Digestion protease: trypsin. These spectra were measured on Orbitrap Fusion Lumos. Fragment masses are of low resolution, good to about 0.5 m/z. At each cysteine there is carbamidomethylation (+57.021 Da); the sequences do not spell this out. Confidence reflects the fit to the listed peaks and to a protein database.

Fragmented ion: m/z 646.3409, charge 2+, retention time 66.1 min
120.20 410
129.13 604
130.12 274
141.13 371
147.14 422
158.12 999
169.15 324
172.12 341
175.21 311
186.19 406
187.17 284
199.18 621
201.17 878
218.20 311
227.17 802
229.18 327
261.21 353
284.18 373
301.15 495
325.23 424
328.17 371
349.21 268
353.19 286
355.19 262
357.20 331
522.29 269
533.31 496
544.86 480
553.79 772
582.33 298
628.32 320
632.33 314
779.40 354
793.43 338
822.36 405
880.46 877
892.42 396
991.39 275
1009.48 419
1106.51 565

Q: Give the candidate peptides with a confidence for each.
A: NAPETFVALMAK, 0.99

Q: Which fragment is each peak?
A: {"a_2": 158.12, "y_8": 880.46, "y_10^2+": 553.79, "y_1-H2O": 129.13, "y_10": 1106.51, "y_5": 533.31, "y_1": 147.14, "y_9": 1009.48, "Imm-F": 120.20, "b_2": 186.19, "y_7": 779.40, "y_6": 632.33, "y_2": 218.20, "y_9-H2O": 991.39, "y_3": 349.21}

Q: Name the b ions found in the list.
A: b2.